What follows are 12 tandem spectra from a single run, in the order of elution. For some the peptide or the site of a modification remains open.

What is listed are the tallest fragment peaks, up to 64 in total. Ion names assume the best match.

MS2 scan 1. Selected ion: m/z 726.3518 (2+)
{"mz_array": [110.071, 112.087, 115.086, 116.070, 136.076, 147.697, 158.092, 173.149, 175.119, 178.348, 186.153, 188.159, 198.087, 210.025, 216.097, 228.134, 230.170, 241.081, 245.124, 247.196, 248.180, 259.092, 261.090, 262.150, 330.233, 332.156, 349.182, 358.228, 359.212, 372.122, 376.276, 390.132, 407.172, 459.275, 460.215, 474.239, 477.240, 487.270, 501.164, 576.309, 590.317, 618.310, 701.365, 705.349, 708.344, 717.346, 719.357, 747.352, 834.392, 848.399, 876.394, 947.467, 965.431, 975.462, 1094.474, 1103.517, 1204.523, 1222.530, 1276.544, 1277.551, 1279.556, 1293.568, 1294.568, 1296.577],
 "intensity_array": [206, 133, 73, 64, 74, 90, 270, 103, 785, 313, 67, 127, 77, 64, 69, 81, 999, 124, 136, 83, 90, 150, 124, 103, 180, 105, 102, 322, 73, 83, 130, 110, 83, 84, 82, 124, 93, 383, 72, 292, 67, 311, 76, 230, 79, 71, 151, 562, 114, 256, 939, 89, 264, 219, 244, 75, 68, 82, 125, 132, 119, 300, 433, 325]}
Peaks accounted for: y1 at 175.119; y2 at 262.150; y3 at 349.182; y4 at 477.240; y5 at 576.309; y6 at 705.349; y7 at 834.392; y8 at 965.431; y9 at 1094.474; b1 at 358.228; b2 at 487.270; b3 at 618.310; b4 at 747.352; b5 at 876.394; b6 at 975.462; b7 at 1103.517; y1-NH3 at 158.092; y2-NH3 at 245.124; y3-NH3 at 332.156; y4-NH3 at 460.215; a1 at 330.233; a2 at 459.275; a3 at 590.317; a4 at 719.357; a5 at 848.399; a6 at 947.467; prec-H2O++ at 717.346; int(QS-H2O) at 198.087; int(QS) at 216.097; int(VQ) at 228.134; int(Q[Deamidated]E-H2O) at 241.081; int(Q[Deamidated]E) at 259.092; int(EM) at 261.090; int(EMQ[Deamidated]-H2O) at 372.122; int(EMQ[Deamidated]) at 390.132; immonium R-NH3 at 112.087; whole tag at 230.170
ID: [TMT6plex]-QEMQ[Deamidated]EVQSSR - confident, 99%
Monoisotopic mass: 1450.6925 Da
Precursor error: -2.4 ppm
Bond coverage: 9 of 9
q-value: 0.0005
Precursor neutral mass: 1450.689 Da

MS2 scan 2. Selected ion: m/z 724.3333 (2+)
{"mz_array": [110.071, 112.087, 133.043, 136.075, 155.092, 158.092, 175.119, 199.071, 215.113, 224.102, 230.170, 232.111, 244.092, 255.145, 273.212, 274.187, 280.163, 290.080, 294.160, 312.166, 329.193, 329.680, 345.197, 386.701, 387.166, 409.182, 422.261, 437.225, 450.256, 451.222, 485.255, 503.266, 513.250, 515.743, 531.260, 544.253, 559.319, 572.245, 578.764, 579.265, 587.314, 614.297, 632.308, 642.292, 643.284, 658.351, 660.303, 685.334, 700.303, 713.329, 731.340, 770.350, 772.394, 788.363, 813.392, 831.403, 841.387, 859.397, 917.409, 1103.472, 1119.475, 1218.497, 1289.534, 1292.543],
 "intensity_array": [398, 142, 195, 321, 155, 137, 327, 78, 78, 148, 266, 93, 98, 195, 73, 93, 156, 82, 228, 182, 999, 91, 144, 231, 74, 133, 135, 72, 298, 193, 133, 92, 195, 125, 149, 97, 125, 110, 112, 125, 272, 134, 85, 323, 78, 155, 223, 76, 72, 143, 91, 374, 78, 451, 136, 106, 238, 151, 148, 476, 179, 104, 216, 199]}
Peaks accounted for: y1 at 175.119; y3 at 329.193; y9 at 917.409; y11 at 1103.472; b1 at 345.197; b3 at 531.260; b4 at 660.303; b5 at 731.340; b6 at 788.363; b7 at 859.397; b9 at 1119.475; y1-NH3 at 158.092; y2-NH3 at 255.145; y3-NH3 at 312.166; y4-NH3 at 409.182; y5-NH3 at 572.245; y6-NH3 at 643.284; y7-NH3 at 700.303; b3-H2O at 513.250; b4-H2O at 642.292; b5-H2O at 713.329; b6-H2O at 770.350; b7-H2O at 841.387; a3 at 503.266; a4 at 632.308; a7 at 831.403; immonium R-NH3 at 112.087; immonium Y at 136.075; whole tag at 230.170
ID: [TMT6plex]-DGEEAGAYD[Dehydrated]GPR - probable, 85%
Monoisotopic mass: 1446.6578 Da
Precursor error: -4.0 ppm
Bond coverage: 8 of 11
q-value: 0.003
Precursor neutral mass: 1446.652 Da

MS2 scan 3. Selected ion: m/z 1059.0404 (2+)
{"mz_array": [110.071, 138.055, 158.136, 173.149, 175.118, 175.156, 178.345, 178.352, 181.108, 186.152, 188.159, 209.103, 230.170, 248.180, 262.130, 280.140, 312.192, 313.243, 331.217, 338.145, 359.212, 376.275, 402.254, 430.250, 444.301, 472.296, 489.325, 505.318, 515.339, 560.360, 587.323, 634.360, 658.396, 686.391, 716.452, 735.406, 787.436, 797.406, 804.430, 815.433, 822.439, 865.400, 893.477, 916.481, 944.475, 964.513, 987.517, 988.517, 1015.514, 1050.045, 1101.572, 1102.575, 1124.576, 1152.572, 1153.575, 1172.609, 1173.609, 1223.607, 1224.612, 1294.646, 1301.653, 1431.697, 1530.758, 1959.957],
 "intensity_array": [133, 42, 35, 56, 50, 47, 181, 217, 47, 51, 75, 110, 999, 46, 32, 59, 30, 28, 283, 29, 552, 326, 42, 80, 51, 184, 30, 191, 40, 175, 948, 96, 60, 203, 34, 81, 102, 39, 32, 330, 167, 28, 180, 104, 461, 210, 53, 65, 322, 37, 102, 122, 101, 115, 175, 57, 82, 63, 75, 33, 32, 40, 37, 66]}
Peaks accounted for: y1 at 376.275; y2 at 505.318; y3 at 634.360; y4 at 735.406; y5 at 822.439; y6 at 893.477; y7 at 964.513; y8 at 1101.572; y9 at 1172.609; y10 at 1301.653; b1 at 359.212; b2 at 472.296; b3 at 587.323; b4 at 686.391; b5 at 815.433; b6 at 944.475; b7 at 1015.514; b8 at 1152.572; b9 at 1223.607; b10 at 1294.646; y5-H2O at 804.430; a1 at 331.217; a2 at 444.301; a4 at 658.396; a5 at 787.436; a6 at 916.481; a7 at 987.517; a8 at 1124.576; int(AH-CO) at 181.108; int(AH) at 209.103; int(AHA) at 280.140; int(EAH) at 338.145; immonium H at 110.071; whole tag at 230.170; a7 isotope at 988.517; y8 isotope at 1102.575; b8 isotope at 1153.575; y9 isotope at 1173.609; b9 isotope at 1224.612
ID: [TMT6plex]-ELDVEEAHAASTEEK[TMT6plex] as its M+1 isotope - confident, 99%
Monoisotopic mass: 2115.0737 Da
Bond coverage: 14 of 14
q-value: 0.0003
Precursor neutral mass: 2116.066 Da (M+1 peak)

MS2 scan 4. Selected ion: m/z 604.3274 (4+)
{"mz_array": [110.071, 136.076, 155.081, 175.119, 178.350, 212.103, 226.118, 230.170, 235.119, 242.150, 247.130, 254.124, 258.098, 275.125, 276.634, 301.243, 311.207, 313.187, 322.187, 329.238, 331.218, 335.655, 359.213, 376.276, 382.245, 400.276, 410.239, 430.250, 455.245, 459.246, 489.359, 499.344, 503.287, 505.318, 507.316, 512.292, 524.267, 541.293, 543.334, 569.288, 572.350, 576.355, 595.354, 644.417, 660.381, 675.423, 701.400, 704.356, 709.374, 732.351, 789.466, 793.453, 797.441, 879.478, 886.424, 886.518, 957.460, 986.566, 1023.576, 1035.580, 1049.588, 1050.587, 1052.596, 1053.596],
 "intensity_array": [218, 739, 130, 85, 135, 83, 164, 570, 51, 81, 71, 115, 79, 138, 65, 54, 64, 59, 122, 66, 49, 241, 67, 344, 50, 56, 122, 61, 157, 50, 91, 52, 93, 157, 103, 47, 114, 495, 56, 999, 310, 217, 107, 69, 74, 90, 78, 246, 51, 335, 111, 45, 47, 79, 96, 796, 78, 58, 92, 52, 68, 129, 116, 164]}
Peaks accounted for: y1 at 376.276; y2 at 505.318; y3 at 576.355; y4 at 675.423; y5 at 789.466; y6 at 886.518; y7 at 1023.576; y7++ at 512.292; y13++ at 793.453; b2 at 455.245; b3 at 569.288; b4 at 732.351; b6 at 886.424; b7 at 957.460; y7-H2O++ at 503.287; a3 at 541.293; a4 at 704.356; int(PG) at 155.081; int(PN) at 212.103; int(PGA) at 226.118; int(HP) at 235.119; int(GAI) at 242.150; int(HH-CO) at 247.130; int(HH) at 275.125; int(GAIA) at 313.187; int(AIH) at 322.187; int(PGAIA) at 410.239; int(AIHH) at 459.246; immonium H at 110.071; immonium Y at 136.076; whole tag at 230.170
ID: [TMT6plex]-D[Dehydrated]QNYPGAIAIHHPNVAEK[TMT6plex] - probable, 90%
Monoisotopic mass: 2413.2908 Da
Precursor error: -4.3 ppm
Bond coverage: 13 of 17
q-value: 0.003
Precursor neutral mass: 2413.280 Da

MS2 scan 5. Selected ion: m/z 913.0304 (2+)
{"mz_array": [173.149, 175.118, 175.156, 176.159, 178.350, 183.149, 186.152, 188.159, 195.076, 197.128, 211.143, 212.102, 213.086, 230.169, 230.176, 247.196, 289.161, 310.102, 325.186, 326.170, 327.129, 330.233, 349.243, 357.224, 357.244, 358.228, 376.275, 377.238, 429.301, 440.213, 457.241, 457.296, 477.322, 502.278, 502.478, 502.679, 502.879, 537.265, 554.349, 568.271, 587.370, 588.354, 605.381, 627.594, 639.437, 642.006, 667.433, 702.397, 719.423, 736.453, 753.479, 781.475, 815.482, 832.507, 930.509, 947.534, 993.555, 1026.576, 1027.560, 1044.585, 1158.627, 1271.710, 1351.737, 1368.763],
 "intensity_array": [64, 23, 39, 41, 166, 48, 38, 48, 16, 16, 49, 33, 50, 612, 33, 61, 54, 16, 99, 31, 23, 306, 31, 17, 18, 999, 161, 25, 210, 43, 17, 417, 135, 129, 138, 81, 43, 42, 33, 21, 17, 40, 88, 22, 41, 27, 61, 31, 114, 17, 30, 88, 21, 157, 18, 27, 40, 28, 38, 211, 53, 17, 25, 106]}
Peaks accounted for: y1 at 376.275; y2 at 477.322; y3 at 605.381; y4 at 719.423; y5 at 832.507; y6 at 947.534; y7 at 1044.585; y8 at 1158.627; y9 at 1271.710; y10 at 1368.763; b1 at 358.228; b2 at 457.296; b3 at 554.349; b4 at 667.433; b5 at 781.475; b7 at 993.555; y3-H2O at 587.370; y3-NH3 at 588.354; y4-NH3 at 702.397; y5-NH3 at 815.482; y6-NH3 at 930.509; y7-H2O at 1026.576; y7-NH3 at 1027.560; y10-NH3 at 1351.737; a1 at 330.233; a2 at 429.301; a4 at 639.437; a5 at 753.479; int(PL-CO) at 183.149; int(VP) at 197.128; int(PL) at 211.143; int(NP) at 212.102; int(PD) at 213.086; int(PLN) at 325.186; int(PDL) at 326.170; int(NPD) at 327.129; int(LNPD) at 440.213; int(LNQT) at 457.241; int(PLNPD) at 537.265; int(PDLNQ) at 568.271; whole tag at 230.169
ID: [TMT6plex]-QVPLNPDLNQTK[TMT6plex] - confident, 99%
Monoisotopic mass: 1824.0511 Da
Precursor error: -2.7 ppm
Bond coverage: 11 of 11
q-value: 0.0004
Precursor neutral mass: 1824.046 Da

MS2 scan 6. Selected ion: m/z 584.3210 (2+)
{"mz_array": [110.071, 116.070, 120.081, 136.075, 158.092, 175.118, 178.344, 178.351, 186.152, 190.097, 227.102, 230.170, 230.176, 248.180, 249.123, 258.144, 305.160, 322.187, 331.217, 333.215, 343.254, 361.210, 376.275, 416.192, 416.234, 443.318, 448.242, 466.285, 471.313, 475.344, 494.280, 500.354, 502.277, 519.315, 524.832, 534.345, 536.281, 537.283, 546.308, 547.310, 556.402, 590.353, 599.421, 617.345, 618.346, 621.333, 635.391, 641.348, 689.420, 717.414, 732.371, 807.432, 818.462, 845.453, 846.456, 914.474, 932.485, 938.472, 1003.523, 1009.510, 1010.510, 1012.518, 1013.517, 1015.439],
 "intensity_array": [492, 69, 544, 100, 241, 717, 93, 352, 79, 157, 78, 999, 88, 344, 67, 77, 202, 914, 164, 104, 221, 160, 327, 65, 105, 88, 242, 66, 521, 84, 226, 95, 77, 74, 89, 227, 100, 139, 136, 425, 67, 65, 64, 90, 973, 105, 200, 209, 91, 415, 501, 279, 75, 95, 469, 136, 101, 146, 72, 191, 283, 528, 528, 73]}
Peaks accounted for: y1 at 175.118; y2 at 322.187; y5 at 621.333; y7 at 807.432; b1 at 361.210; b2 at 448.242; b3 at 547.310; b4 at 618.346; b5 at 717.414; b6 at 846.456; y1-NH3 at 158.092; y2-NH3 at 305.160; a1 at 333.215; a3 at 519.315; a4 at 590.353; a5 at 689.420; a6 at 818.462; int(SVA) at 258.144; immonium F at 120.081; whole tag at 230.170
ID: [TMT6plex]-MSVAVEFR - confident, 99%
Monoisotopic mass: 1166.6321 Da
Precursor error: -4.0 ppm
Bond coverage: 7 of 7
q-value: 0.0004
Precursor neutral mass: 1166.627 Da

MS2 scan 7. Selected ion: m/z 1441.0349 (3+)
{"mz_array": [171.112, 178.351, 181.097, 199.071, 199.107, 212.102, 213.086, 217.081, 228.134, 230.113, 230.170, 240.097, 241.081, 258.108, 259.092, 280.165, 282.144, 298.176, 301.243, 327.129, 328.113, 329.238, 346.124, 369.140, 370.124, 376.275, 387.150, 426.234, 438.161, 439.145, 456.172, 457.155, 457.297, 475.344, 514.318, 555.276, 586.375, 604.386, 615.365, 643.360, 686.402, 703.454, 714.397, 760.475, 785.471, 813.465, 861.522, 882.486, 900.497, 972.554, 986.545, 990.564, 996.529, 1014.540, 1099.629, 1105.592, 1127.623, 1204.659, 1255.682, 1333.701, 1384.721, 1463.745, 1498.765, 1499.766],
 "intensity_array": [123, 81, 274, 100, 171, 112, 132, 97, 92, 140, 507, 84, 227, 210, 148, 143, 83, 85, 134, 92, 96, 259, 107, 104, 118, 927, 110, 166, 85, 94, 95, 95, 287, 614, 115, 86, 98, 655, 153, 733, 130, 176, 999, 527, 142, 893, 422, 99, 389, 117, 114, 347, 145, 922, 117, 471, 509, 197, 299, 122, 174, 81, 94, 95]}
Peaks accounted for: y1 at 376.275; y2 at 475.344; y3 at 604.386; y4 at 703.454; y5 at 760.475; y6 at 861.522; y7 at 990.564; y8 at 1105.592; y9 at 1204.659; y10 at 1333.701; b1 at 329.238; b2 at 457.297; b3 at 514.318; b4 at 643.360; b5 at 714.397; b6 at 813.465; b7 at 900.497; b8 at 1014.540; b9 at 1127.623; b10 at 1255.682; b11 at 1384.721; b12 at 1498.765; y3-H2O at 586.375; y7-H2O at 972.554; b7-H2O at 882.486; b8-H2O at 996.529; a1 at 301.243; a4 at 615.365; a5 at 686.402; a6 at 785.471; a8 at 986.545; a9 at 1099.629; int(AV) at 171.112; int(TP-H2O) at 181.097; int(ES-H2O) at 199.071; int(TP) at 199.107; int(TQ-H2O) at 212.102; int(ES) at 217.081; int(NI) at 228.134; int(TQ) at 230.113; int(QE-H2O) at 240.097; int(EE-H2O) at 241.081; int(QE) at 258.108; int(EE) at 259.092; int(PTV-H2O) at 280.165; int(PTV) at 298.176; int(EES-H2O) at 328.113; int(EES) at 346.124; int(QEE-H2O) at 369.140; int(QEE) at 387.150; int(PTVQ) at 426.234; int(PTVQE) at 555.276; whole tag at 230.170; b12 isotope at 1499.766
ID: [TMT6plex]-VQGEAVSNIQENTQTPTVQEESEEEEVDETGVEVK[TMT6plex] as its M+2 isotope - probable, 95%
Monoisotopic mass: 4318.0866 Da
Bond coverage: 22 of 34
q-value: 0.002
Precursor neutral mass: 4320.083 Da (M+2 peak)

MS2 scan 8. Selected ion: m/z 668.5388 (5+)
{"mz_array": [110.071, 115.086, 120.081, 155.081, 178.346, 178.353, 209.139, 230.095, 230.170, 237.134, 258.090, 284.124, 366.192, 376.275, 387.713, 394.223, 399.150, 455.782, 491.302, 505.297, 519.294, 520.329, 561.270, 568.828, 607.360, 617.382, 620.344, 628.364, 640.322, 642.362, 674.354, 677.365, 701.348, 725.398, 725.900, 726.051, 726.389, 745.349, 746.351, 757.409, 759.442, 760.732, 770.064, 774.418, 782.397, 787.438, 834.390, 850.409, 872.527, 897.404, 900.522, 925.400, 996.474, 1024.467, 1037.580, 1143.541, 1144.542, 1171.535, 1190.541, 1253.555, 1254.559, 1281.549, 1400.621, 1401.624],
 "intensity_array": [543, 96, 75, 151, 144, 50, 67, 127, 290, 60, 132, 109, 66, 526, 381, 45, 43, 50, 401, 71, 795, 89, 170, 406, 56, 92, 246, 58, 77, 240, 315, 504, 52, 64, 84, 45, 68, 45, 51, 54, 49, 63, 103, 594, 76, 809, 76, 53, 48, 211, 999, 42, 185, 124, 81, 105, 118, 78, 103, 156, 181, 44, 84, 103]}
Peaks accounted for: y1 at 376.275; y2 at 491.302; y3 at 620.344; y4 at 677.365; y5 at 774.418; y5++ at 387.713; b3 at 561.270; b4 at 674.354; b5 at 787.438; b6 at 900.522; b7 at 1037.580; b7++ at 519.294; b8++ at 568.828; b9++ at 642.362; b17+++ at 726.051; a5 at 759.442; a6 at 872.527; int(PG) at 155.081; int(HV-CO) at 209.139; int(PC[Carbamidomethyl]-CO) at 230.095; int(HV) at 237.134; int(PC[Carbamidomethyl]) at 258.090; int(PGE) at 284.124; int(PGED) at 399.150; immonium H at 110.071; immonium F at 120.081; whole tag at 230.170; b17+++ isotope at 726.389
ID: [TMT6plex]-DSELLIHVFPC[Carbamidomethyl]VPERPGMPC[Carbamidomethyl]PGEDK[TMT6plex] as its M+1 isotope - confident, 99%
Monoisotopic mass: 3336.6711 Da
Bond coverage: 13 of 24
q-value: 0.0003
Precursor neutral mass: 3337.658 Da (M+1 peak)

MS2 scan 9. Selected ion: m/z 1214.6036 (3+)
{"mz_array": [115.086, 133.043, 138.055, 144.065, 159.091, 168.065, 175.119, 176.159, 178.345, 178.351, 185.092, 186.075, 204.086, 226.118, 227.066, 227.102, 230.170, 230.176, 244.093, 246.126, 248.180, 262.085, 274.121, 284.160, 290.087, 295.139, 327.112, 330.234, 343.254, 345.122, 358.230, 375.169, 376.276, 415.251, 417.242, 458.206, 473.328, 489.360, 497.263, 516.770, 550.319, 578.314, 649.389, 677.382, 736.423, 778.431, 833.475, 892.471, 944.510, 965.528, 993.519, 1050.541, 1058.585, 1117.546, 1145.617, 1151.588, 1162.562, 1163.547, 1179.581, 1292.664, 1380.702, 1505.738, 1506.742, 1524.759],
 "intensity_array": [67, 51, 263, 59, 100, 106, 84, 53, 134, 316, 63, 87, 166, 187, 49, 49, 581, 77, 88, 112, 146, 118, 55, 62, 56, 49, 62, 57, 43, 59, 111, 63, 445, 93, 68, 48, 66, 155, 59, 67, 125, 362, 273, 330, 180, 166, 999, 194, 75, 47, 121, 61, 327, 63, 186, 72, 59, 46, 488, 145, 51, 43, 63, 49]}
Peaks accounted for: y1 at 376.276; y2 at 489.360; y3 at 649.389; y4 at 736.423; y5 at 833.475; y5++ at 417.242; y7 at 1058.585; y8 at 1145.617; b1 at 358.230; b2 at 415.251; b3 at 578.314; b4 at 677.382; b5 at 778.431; b6 at 892.471; b7 at 993.519; b8 at 1050.541; b9 at 1179.581; b10 at 1292.664; y6-NH3 at 944.510; b9-NH3 at 1162.562; b13-H2O at 1505.738; a1 at 330.234; a3 at 550.319; a7 at 965.528; a9 at 1151.588; int(SP) at 185.092; int(PQ) at 226.118; int(QN[Deamidated]) at 244.093; int(C[Carbamidomethyl]L-CO) at 246.126; int(TC[Carbamidomethyl]) at 262.085; int(C[Carbamidomethyl]L) at 274.121; int(PSC[Carbamidomethyl]-H2O) at 327.112; int(PSC[Carbamidomethyl]) at 345.122; int(ITC[Carbamidomethyl]) at 375.169; int(PSC[Carbamidomethyl]I) at 458.206; immonium C(cam) at 133.043; immonium W at 159.091; whole tag at 230.170; b13-H2O isotope at 1506.742
ID: [TMT6plex]-QGYVTNTGEISGSITC[Carbamidomethyl]LQN[Deamidated]GWSPQPSC[Carbamidomethyl]IK[TMT6plex] - likely, 70%; alternatively [TMT6plex]-QGYVTNTGEISGSITC[Carbamidomethyl]LQNGWSPQPSC[Carbamidomethyl]IK[TMT6plex] as its M+1 isotope - unlikely, 15%
Precursor neutral mass: 3640.789 Da

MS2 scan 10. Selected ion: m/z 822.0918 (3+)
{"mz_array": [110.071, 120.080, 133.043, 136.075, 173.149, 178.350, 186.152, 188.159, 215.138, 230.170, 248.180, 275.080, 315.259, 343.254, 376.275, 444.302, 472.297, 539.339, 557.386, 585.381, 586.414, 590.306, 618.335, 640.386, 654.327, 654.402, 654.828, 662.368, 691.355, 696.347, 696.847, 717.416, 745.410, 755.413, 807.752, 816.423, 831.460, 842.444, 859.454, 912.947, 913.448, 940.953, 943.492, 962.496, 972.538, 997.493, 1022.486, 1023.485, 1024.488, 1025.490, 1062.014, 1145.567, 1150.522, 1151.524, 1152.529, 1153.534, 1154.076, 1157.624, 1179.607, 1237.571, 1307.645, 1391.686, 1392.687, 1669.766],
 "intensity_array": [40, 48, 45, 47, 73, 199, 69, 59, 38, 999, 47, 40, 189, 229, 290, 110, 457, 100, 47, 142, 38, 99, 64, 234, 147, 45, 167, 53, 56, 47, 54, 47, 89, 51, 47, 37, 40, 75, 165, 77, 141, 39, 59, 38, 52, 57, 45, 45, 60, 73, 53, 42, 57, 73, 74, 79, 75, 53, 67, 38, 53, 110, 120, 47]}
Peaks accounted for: y1 at 376.275; y2 at 539.339; y3 at 640.386; y4 at 755.413; y5 at 842.444; y6 at 943.492; y8 at 1157.624; y10 at 1391.686; y10++ at 696.347; b1 at 343.254; b2 at 472.297; b3 at 585.381; b4 at 745.410; b5 at 859.454; b6 at 972.538; b9 at 1307.645; a1 at 315.259; a2 at 444.302; a3 at 557.386; a4 at 717.416; a5 at 831.460; prec-NH3+++ at 816.423; int(LT) at 215.138; int(C[Carbamidomethyl]N) at 275.080; immonium C(cam) at 133.043; immonium Y at 136.075; whole tag at 230.170; y10++ isotope at 696.847; y10 isotope at 1392.687
ID: [TMT6plex]-LEIC[Carbamidomethyl]NLTPDTLTSDTYK[TMT6plex] and a sodium ion in place of a proton (+21.982 Da), position not fixed by the fragments - probable, 90%
Precursor neutral mass: 2463.254 Da

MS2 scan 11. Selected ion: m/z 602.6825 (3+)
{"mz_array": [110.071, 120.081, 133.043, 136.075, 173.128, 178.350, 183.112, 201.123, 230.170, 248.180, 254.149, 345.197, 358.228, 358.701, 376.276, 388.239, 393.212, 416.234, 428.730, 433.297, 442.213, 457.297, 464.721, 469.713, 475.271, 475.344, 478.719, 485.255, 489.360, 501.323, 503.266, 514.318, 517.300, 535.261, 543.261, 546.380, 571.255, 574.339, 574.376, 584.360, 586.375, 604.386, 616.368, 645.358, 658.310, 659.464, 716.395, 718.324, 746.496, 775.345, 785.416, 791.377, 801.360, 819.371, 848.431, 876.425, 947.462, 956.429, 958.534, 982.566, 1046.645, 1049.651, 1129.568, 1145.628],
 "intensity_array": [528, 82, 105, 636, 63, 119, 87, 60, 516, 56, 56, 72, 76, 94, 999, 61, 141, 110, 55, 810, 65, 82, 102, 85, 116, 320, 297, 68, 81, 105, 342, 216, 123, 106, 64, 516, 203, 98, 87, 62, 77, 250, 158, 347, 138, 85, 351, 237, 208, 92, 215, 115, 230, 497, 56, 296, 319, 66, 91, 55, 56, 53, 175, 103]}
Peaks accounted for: y1 at 376.276; y2 at 433.297; y3 at 546.380; y4 at 659.464; y5 at 746.496; b1 at 358.228; b2 at 457.297; b3 at 514.318; b4 at 645.358; b5 at 716.395; b6 at 876.425; b7 at 947.462; b9-H2O at 1129.568; a6 at 848.431; immonium C(cam) at 133.043; whole tag at 230.170
ID: [TMT6plex]-QVGMAC[Carbamidomethyl]AISILGK[TMT6plex] - confident, 99%
Monoisotopic mass: 1805.0309 Da
Precursor error: -2.9 ppm
Bond coverage: 12 of 12
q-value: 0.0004
Precursor neutral mass: 1805.026 Da

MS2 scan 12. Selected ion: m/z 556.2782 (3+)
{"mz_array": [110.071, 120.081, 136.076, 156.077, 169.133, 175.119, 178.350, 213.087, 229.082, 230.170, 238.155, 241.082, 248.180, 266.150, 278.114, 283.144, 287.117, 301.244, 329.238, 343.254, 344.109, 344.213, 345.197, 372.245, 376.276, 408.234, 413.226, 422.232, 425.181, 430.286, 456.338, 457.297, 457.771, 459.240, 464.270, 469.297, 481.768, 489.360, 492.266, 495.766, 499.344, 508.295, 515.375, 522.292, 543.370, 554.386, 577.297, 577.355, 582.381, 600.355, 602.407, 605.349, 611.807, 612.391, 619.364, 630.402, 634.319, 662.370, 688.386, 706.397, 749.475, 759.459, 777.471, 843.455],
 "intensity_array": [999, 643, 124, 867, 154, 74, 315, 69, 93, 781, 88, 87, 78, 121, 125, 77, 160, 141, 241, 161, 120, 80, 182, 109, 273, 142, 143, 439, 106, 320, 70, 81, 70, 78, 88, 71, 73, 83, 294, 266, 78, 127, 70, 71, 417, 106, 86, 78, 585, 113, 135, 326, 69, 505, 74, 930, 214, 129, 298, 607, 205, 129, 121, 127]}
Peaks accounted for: y1 at 156.077; y2 at 287.117; b1 at 345.197; b2 at 492.266; b3 at 605.349; b4 at 706.397; b5 at 843.455; b5++ at 422.232; b6++ at 495.766; b7++ at 577.297; b8++ at 634.319; b4-H2O at 688.386; b5-H2O++ at 413.226; a2 at 464.270; a3 at 577.355; int(YN) at 278.114; int(FYN) at 425.181; immonium H at 110.071; immonium F at 120.081; immonium Y at 136.076; whole tag at 230.170
ID: [TMT6plex]-DFLTHFYNIMH - confident, 99%
Monoisotopic mass: 1665.8176 Da
Precursor error: -2.9 ppm
Bond coverage: 10 of 10
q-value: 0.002
Precursor neutral mass: 1665.813 Da

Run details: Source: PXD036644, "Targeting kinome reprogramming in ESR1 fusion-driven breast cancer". Species listed for the study: Homo sapiens and Mus musculus. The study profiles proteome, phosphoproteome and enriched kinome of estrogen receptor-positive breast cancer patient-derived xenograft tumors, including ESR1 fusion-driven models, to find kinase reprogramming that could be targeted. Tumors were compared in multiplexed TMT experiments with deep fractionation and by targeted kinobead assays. Cryo-pulverized tumors lysed in 8M urea, LysC/trypsin digested, TMT11 labelled, high-pH RP fractionated (96 to 25 fractions); Fe-NTA phosphopeptide enrichment; Easy-nLC 1200 with Orbitrap Fusion Lumos, HCD. Conditions of this sample: material: patient-derived xenograft tumor; clinical group: ER-positive breast cancer; fraction: 04. Cleaved with trypsin. The spectra were recorded with HCD fragmentation.